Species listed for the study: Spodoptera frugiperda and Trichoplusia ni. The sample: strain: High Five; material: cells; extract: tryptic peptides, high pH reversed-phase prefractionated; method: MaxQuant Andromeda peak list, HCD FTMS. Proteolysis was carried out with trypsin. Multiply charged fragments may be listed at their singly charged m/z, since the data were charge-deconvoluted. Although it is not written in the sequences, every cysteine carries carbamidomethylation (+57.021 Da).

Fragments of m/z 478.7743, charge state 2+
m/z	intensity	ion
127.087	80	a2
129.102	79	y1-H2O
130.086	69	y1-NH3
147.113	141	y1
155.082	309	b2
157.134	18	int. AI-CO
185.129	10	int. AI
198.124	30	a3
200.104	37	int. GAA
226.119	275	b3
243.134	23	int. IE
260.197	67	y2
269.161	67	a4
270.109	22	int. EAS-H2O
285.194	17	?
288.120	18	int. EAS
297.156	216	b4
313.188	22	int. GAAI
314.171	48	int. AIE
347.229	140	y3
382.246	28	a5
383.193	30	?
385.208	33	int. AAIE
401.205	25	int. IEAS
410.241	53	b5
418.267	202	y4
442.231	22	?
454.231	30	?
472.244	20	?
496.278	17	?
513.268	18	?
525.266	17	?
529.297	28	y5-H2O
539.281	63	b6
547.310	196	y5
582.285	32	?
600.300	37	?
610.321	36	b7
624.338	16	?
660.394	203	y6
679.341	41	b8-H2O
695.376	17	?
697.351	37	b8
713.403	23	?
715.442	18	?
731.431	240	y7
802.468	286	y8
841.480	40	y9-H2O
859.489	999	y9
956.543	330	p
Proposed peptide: PGAAIEASLK
Match confidence: confident
Modified residues: none; Elemental formula: C42H73N11O14; Mass error: +0.2 ppm; Bond coverage: 9 of 9; Observed mass: 955.534 Da; Cleavage: one end was not made by the enzyme; Order not shown by the fragments: none